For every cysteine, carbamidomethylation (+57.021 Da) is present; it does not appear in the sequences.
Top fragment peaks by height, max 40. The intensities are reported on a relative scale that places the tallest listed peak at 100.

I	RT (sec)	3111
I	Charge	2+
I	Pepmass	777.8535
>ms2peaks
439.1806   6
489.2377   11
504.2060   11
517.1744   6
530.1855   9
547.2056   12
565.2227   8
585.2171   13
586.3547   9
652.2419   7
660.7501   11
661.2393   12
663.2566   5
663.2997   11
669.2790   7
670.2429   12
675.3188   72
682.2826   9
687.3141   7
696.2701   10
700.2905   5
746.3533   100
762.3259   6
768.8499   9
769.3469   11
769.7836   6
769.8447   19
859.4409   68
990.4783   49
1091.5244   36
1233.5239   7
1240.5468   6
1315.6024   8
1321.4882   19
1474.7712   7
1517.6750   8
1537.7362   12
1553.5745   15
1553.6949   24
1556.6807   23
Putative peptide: YGNETMLAWQEGR
Estimated confidence: confident, 99%
Other candidates: nothing close
Modifications: none; Monoisotopic mass: 1553.6933 Da; Share of listed intensity explained: 60%; Precursor neutral mass: 1553.692 Da; Order taken from the database: Y1-E4, Q10-R13
Annotated peaks: y4 (489.2377) | b5-18 (547.2056) | b5 (565.2227) | y5 (675.3188) | y12-18(2+) (687.3141) | b6 (696.2701) | y6 (746.3533) | prec-18(2+) (768.8499) | prec-18(2+) M+1 (769.3469) | prec-18(2+) M+2 (769.8447) | y7 (859.4409) | y8 (990.4783) | y9 (1091.5244)

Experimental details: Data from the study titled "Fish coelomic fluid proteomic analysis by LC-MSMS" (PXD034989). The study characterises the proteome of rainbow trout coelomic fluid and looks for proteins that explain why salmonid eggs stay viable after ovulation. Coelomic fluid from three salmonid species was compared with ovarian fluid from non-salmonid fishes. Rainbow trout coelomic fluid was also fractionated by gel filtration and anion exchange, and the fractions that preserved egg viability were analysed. Cleaved with trypsin. Instrument for these spectra: timsTOF Pro.